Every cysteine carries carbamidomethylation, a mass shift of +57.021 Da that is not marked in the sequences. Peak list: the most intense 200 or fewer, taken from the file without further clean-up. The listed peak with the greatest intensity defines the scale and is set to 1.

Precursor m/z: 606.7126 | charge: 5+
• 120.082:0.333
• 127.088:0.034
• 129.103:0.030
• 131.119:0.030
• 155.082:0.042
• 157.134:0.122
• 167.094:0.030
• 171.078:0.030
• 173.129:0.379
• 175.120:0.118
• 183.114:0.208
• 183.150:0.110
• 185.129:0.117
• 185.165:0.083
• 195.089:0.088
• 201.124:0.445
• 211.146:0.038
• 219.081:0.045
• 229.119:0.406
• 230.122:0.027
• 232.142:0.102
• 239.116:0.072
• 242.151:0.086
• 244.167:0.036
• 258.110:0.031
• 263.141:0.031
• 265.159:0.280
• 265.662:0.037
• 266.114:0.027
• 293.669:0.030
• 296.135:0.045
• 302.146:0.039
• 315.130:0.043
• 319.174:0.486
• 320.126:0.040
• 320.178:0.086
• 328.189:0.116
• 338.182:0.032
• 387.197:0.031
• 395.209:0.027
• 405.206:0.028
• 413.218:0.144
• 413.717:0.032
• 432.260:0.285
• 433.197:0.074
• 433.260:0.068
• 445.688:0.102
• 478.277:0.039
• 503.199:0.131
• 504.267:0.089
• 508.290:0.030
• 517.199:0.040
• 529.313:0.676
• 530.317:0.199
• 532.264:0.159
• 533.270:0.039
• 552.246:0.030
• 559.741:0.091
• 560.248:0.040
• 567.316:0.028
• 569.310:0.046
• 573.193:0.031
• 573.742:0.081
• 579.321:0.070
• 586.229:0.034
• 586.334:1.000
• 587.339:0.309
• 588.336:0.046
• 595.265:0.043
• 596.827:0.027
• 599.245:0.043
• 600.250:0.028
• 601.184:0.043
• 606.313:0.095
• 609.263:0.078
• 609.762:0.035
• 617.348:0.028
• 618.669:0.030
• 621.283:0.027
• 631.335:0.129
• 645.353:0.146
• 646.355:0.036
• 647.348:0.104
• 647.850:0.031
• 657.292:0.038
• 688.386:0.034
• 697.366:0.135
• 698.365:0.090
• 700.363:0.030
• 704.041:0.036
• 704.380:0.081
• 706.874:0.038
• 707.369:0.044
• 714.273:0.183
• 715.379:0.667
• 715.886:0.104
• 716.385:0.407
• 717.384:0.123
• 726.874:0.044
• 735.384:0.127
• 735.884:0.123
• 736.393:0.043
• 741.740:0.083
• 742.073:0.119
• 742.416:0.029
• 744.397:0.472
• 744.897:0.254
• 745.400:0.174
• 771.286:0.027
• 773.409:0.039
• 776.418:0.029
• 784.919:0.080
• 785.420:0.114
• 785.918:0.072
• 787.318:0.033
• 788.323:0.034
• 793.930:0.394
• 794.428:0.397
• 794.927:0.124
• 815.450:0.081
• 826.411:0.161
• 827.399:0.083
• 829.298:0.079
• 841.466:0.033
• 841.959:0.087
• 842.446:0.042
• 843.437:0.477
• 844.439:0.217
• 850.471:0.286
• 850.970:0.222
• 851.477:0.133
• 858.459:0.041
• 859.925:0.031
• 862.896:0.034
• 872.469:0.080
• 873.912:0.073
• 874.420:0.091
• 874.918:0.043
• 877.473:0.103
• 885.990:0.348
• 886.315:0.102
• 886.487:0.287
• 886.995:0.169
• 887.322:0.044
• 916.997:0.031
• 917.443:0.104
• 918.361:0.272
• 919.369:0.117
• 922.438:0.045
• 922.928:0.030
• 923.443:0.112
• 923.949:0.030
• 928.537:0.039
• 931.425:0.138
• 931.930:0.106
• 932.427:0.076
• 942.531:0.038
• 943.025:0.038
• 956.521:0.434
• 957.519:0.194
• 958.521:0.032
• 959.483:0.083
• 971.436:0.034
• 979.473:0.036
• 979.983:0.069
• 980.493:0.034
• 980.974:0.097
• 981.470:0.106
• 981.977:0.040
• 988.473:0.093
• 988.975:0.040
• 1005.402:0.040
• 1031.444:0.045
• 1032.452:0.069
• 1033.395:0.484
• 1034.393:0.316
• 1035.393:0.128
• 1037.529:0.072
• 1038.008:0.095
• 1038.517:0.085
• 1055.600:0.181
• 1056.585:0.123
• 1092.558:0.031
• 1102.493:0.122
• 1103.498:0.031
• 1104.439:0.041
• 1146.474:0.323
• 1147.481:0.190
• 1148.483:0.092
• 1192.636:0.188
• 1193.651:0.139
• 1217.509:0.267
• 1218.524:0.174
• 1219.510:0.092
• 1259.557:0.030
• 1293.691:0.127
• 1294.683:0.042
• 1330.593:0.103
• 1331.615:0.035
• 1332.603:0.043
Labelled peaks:
m/z 586.334: y6
m/z 529.313: y5
m/z 715.379: y7
m/z 319.174: y3
m/z 843.437: y8
m/z 744.397: y14^2+
m/z 201.124: a2
m/z 956.521: y9
m/z 716.385: y7 M+1
m/z 229.119: b2
m/z 794.428: y15^2+ M+1
m/z 793.930: y15^2+
m/z 885.990: y17^2+
m/z 120.082: imm. F
m/z 1146.474: b10
m/z 587.339: y6 M+1
m/z 886.487: y17^2+ M+1
m/z 850.471: y16^2+
m/z 432.260: y4
m/z 265.159: y5^2+
m/z 744.897: y14^2+ M+1
m/z 850.970: y16^2+ M+1
m/z 844.439: y8 M+1
m/z 530.317: y5 M+1
m/z 957.519: y9 M+1
m/z 1147.481: b10 M+1
m/z 1192.636: y11
m/z 714.273: b6
m/z 1055.600: y10
m/z 745.400: y14^2+ M+2
m/z 886.995: y17^2+ M+2
m/z 826.411: y8-17
m/z 413.218: y8-18^2+
m/z 697.366: y7-18
m/z 851.477: y16^2+ M+2
m/z 735.384: y14-18^2+
m/z 1293.691: y12
m/z 794.927: y15^2+ M+2
m/z 735.884: y14-18^2+ M+1
m/z 717.384: y7 M+2
m/z 157.134: int IA-28
m/z 175.120: y1
m/z 185.129: int IA
m/z 785.420: y15-17^2+
m/z 183.150: int PL-28
m/z 647.348: y12^2+
m/z 1330.593: b12
m/z 877.473: y17-17^2+
m/z 232.142: y2
m/z 1148.483: b10 M+2
m/z 698.365: y7-18 M+1
m/z 195.089: int GH
m/z 841.959: y16-17^2+
m/z 242.151: int LQ
m/z 320.178: y3 M+1
m/z 573.742: b10^2+
m/z 784.919: y15-18^2+
m/z 433.197: int GHTH
m/z 785.918: y15-17^2+ M+1
m/z 239.116: int HT
m/z 433.260: y4 M+1
m/z 569.310: y6-17
m/z 296.135: int GHT
m/z 707.369: y13-17^2+
m/z 315.130: int QEG
m/z 155.082: int GP
m/z 320.126: int DGF
m/z 478.277: int HVLQ
m/z 302.146: y3-17
m/z 706.874: y13-18^2+
m/z 211.146: int PL
m/z 942.531: y18^2+
m/z 943.025: y18^2+ M+1
m/z 265.662: y5^2+ M+1
m/z 127.088: int GP-28
m/z 841.466: y16-18^2+
m/z 958.521: y9 M+2
m/z 338.182: int THV
m/z 413.717: y8-18^2+ M+1
m/z 647.850: y12^2+ M+1
m/z 258.110: int QE
m/z 859.925: b16-18^2+
m/z 167.094: int GH-28
m/z 293.669: y6^2+
m/z 1259.557: b11
m/z 567.316: y16^3+
m/z 596.827: y11^2+
m/z 230.122: b2 M+1
m/z 621.283: b11-18^2+
m/z 395.209: int VGHT
Likeliest peptide: IDMGCHIDGFIALVGHTHVLQEGPLSGR
Posterior probability: 99%
Modified residues: only the fixed ones
Calculated monoisotopic mass: 3028.5011 Da
Mass error: +8.4 ppm
Explained intensity: 64%
Source protein: ERBB-3 BINDING PROTEIN 1 (EBP1, Q96327)
Organism: Arabidopsis thaliana
Precursor neutral mass: 3028.527 Da

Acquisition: The sample derives from Arabidopsis thaliana. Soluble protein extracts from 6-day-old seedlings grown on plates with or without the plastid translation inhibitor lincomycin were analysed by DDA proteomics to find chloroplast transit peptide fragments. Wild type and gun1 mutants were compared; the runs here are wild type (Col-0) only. Conditions of this sample: strain: Col-0; genotype: wild type; material: seedlings (cotyledons); treatment: lincomycin; time: 6 days after sowing; extract: soluble protein fraction. The peptides result from digestion with trypsin. The spectra were recorded on Q Exactive.